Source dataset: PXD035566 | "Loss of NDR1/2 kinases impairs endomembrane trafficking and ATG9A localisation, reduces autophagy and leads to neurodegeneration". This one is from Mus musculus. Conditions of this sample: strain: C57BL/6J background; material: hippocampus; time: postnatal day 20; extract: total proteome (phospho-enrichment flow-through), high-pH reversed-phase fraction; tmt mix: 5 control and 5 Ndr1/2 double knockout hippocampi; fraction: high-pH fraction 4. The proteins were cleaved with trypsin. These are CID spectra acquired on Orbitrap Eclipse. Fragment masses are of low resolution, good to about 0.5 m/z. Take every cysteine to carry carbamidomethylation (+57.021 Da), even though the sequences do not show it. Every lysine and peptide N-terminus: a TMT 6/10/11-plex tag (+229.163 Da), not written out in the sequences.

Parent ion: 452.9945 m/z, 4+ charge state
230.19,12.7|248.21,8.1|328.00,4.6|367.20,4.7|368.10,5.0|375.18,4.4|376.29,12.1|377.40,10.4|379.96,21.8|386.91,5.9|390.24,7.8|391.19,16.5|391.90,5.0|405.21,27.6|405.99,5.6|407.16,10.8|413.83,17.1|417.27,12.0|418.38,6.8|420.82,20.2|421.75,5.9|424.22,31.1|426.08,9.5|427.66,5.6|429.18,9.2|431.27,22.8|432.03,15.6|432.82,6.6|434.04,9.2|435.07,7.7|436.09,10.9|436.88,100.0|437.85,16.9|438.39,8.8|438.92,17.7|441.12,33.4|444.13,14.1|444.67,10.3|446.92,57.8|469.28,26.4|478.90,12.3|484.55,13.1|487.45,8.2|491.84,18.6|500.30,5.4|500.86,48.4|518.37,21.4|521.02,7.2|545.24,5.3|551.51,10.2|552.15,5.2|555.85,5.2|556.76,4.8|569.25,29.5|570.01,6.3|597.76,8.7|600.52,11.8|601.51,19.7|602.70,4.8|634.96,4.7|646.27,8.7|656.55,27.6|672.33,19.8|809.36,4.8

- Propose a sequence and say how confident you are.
  CQPGHQPARGDK (0.99)

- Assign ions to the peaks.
  y(6)²⁺ = 436.88, y(7)²⁺ = 500.86, y(8)²⁺ = 569.25, b(5)²⁺ = 405.21, b(6)²⁺ = 469.28, b(4) = 672.33, y(1) = 376.29, y(10)²⁺ = 646.27, y(9)²⁺ = 597.76, b(1) = 390.24, b(2)-H2O = 500.30, b(5) = 809.36

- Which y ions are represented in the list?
  y1, y6, y7, y8, y9 and y10.

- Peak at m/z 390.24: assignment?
  The m/z 390.24 peak is b(1), meaning the first residue (C), charge 1+.

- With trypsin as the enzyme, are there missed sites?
  Number missed: 1, directly after R9.